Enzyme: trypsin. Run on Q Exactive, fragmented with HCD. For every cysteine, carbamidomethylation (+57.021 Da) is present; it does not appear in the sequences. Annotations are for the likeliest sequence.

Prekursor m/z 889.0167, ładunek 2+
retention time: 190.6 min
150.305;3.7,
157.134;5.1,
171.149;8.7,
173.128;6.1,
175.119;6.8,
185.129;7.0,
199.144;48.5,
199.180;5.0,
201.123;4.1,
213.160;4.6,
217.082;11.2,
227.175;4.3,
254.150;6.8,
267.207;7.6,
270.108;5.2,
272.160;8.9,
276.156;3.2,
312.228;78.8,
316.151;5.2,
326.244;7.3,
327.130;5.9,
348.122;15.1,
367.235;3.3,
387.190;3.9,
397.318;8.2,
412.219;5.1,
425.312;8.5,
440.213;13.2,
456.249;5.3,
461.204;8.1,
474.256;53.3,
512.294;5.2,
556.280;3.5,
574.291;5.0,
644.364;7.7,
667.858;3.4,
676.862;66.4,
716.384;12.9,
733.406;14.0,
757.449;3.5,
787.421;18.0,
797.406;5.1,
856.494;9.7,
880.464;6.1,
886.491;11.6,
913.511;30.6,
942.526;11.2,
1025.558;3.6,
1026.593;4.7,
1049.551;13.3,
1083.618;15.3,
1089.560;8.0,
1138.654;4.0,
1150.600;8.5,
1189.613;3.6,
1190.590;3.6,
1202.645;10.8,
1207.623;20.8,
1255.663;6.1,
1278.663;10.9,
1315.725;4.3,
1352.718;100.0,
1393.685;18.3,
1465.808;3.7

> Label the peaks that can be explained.
y1 = 175.119 | y8 = 856.494 | y9 = 913.511 | y10 = 1026.593 | y11 = 1083.618 | y13 = 1255.663 | y14 = 1352.718 | y14 2+ = 676.862 | y15 = 1465.808 | y15 2+ = 733.406 | b2 = 199.144 | b3 = 312.228 | b4 = 425.312 | y14-H2O 2+ = 667.858 | a2 = 171.149 | a4 = 397.318 | internal LL-CO = 199.180 | internal VL = 213.160 | internal LL = 227.175 | internal PGD = 270.108 | internal VLL = 326.244 | internal PGDG = 327.130 | internal PGDGI = 440.213

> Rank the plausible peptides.
VVLLPGDGIGPEITAVAR, very high
Likely also present: ALSIDAGTYVAGFSHLR (2+), giving b2 = 185.129 | b3 = 272.160 | y4 = 512.294 | y6 = 716.384 | y7 = 787.421 | y8 = 886.491 | y9 = 1049.551 | y10 = 1150.600 | y11 = 1207.623 | y12 = 1278.663 | y13 = 1393.685